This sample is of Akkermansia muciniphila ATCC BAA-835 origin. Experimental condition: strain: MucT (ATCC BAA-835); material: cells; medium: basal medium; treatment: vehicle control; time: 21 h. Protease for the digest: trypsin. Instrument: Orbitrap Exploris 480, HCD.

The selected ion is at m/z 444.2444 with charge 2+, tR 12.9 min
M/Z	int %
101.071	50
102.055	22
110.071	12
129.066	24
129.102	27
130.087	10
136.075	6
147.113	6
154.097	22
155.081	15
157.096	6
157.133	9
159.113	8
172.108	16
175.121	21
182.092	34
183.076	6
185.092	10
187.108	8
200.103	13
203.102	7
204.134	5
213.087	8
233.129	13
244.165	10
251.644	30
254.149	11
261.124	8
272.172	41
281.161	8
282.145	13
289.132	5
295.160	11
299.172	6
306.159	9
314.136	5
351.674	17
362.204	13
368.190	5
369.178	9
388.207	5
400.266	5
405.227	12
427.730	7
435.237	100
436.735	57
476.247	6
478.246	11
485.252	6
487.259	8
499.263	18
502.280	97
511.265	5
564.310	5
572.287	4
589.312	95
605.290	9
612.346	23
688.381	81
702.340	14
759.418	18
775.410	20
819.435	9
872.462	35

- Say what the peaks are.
  175.121 y1; 306.159 y2; 405.227 y3; 502.280 y4; 251.644 y4^2+; 589.312 y5; 295.160 y5^2+; 688.381 y6; 759.418 y7; 200.103 b2; 299.172 b3; 289.132 y2-NH3; 485.252 y4-NH3; 572.287 y5-NH3; 182.092 b2-H2O; 183.076 b2-NH3; 281.161 b3-H2O; 282.145 b3-NH3; 368.190 b4-H2O; 369.178 b4-NH3; 564.310 b6-H2O; 101.071 a1; 172.108 a2; 435.237 precursor-H2O^2+; 157.096 SP-CO internal; 159.113 VS-CO internal; 185.092 SP internal; 187.108 VS internal

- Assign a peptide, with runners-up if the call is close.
  QAVSPVMR, 99%

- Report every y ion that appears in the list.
  y1, y2, y3, y4, y5, y6 and y7.